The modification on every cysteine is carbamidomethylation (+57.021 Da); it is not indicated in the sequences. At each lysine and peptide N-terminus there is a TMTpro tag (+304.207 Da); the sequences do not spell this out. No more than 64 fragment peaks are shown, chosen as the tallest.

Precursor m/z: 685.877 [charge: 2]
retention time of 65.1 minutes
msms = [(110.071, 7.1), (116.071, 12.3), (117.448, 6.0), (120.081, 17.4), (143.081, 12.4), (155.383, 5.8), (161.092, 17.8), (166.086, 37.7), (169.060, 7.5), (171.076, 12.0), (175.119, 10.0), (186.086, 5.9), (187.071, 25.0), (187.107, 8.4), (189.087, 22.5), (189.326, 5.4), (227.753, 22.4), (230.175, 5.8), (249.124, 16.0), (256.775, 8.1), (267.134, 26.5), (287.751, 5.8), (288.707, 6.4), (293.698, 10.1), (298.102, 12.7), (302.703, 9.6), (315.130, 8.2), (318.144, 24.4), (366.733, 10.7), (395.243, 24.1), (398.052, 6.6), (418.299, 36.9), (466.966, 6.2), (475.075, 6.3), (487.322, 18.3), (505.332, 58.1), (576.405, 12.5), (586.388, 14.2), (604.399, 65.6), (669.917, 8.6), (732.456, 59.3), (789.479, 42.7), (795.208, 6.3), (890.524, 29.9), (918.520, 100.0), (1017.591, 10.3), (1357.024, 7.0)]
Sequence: LSVQGEVSTF
Match confidence: 99%
Formula: C55[13C]7H100N12[15N]2O20
Bond coverage: 9 of 9
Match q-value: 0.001
From protein: Malectin (MLEC, Q14165)
Position in protein: 178-187
Organism: Homo sapiens
Precursor neutral mass: 1369.739 Da
Order not shown by the fragments: none
Peak annotations: 120.081 (F immonium); 161.092 (internal-ST-CO); 166.086 (y1); 169.060 (internal-GE-H2O); 171.076 (internal-ST-H2O); 186.086 (internal-QG); 187.071 (internal-GE); 187.107 (internal-SV); 189.087 (internal-ST); 249.124 (y2-H2O); 267.134 (y2); 315.130 (internal-QGE); 418.299 (b1); 487.322 (b2-H2O); 505.332 (b2); 576.405 (a3); 586.388 (b3-H2O); 604.399 (b3); 732.456 (b4); 789.479 (b5); 890.524 (a6); 918.520 (b6); 1017.591 (b7)

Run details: The analysed material came from Homo sapiens. Recorded for this sample: material: cells. Enzyme: trypsin. MS/MS fragmentation: HCD.